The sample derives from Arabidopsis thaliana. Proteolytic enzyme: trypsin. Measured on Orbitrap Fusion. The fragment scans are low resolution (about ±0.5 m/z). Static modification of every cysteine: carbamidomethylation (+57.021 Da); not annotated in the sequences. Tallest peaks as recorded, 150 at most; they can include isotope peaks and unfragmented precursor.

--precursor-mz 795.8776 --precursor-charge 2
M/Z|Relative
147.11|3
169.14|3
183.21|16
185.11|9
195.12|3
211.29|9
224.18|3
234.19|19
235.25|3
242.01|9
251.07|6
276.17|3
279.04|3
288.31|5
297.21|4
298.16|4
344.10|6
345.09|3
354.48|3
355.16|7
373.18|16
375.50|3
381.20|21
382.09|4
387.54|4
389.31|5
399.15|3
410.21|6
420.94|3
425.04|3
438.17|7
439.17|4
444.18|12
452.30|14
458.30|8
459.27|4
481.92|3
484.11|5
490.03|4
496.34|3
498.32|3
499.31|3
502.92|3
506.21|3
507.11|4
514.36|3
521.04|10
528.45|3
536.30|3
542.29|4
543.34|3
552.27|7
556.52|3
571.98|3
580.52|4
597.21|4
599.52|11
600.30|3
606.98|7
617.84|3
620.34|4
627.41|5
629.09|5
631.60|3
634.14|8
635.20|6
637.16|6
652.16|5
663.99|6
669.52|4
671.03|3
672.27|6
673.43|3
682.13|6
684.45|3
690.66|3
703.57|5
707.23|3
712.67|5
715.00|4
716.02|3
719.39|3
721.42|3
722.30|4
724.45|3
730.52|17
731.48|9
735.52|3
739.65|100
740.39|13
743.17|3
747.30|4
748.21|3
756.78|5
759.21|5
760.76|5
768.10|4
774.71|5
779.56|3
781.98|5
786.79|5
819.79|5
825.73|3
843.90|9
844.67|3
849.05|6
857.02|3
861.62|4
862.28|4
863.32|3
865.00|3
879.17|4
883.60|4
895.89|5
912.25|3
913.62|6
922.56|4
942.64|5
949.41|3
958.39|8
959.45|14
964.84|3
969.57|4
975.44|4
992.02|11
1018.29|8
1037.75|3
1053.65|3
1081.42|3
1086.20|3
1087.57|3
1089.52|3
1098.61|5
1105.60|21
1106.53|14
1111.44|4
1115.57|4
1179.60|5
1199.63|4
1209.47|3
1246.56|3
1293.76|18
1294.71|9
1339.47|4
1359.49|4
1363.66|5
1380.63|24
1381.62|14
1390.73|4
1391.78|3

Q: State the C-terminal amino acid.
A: K (lysine).

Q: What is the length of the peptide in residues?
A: A total of 14 residues.

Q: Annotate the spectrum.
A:
m/z 147.11: y_1
m/z 183.21: a_2
m/z 211.29: b_2
m/z 234.19: y_2
m/z 381.20: y_3
m/z 382.09: y_3 M+1
m/z 452.30: y_4
m/z 458.30: a_5
m/z 599.52: y_5
m/z 739.65: y_13^2
m/z 958.39: y_8
m/z 975.44: b_9-NH3
m/z 1087.57: y_9-H2O
m/z 1105.60: y_9
m/z 1106.53: y_9 M+1
m/z 1293.76: y_11
m/z 1294.71: y_11 M+1
m/z 1380.63: y_12
m/z 1381.62: y_12 M+1

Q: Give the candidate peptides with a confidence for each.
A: IPSGMFNNMFAFSK (prob. 0.99)

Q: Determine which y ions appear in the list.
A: y1, y2, y3, y4, y5, y8, y9, y11, y12 and y13.